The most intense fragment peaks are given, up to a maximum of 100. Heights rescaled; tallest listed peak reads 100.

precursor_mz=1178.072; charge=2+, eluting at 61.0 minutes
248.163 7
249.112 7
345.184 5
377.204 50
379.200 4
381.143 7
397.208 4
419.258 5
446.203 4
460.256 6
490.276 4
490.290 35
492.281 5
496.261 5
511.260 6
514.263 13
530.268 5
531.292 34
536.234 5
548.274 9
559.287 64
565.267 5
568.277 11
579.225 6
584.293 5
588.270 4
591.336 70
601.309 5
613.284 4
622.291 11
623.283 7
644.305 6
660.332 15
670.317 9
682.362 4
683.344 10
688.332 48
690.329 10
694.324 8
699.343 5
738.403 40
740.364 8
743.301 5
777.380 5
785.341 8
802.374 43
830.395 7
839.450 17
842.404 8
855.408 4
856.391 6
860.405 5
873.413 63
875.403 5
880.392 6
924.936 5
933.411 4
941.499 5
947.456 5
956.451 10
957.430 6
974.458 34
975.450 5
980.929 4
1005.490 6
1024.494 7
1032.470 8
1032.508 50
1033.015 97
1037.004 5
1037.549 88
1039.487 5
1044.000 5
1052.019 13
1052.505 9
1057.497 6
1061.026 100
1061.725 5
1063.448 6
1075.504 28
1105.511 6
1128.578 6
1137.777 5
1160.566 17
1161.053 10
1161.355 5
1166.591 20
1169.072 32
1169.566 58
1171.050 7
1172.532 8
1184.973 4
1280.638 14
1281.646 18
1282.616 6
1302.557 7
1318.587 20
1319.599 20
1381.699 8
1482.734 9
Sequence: AYGPGLE[Carbamidomethyl]GATTNEPTTFTIETK (weak)
Peak assignments:
1061.026  y(20) 2+
1033.015  y(19) 2+ 13C
1037.549  y(9)
591.336  y(5)
559.287  b(6)
873.413  b(9)
1169.566  precursor-NH3 2+
377.204  y(3)
1032.508  y(19) 2+
802.374  b(8)
738.403  y(6)
490.290  y(4)
974.458  b(10)
531.292  a(6)
1169.072  precursor-H2O 2+
1075.504  b(11)
1166.591  y(10)
1319.599  b(13) 13C
1318.587  b(13)
1281.646  y(11) 13C
839.450  y(7)
1280.638  y(11)
1052.019  y(20)-H2O 2+
956.451  b(10)-H2O
1052.505  y(20)-NH3 2+
548.274  int(PTTFT)
1482.734  y(13)
1172.532  b(12)-NH3
1381.699  y(12)
248.163  y(2)
1057.497  b(11)-H2O
777.380  y(14) 2+
446.203  b(5)
855.408  b(9)-H2O

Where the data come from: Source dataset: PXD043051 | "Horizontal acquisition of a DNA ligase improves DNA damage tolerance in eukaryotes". This sample is of Adineta vaga origin. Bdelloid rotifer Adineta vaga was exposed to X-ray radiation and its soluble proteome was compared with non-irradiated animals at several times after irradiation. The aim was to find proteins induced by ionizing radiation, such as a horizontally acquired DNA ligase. Recorded for this sample: material: whole animal soluble protein extract. Digestion of the proteins employed trypsin. Measurements were performed with timsTOF Pro as the instrument.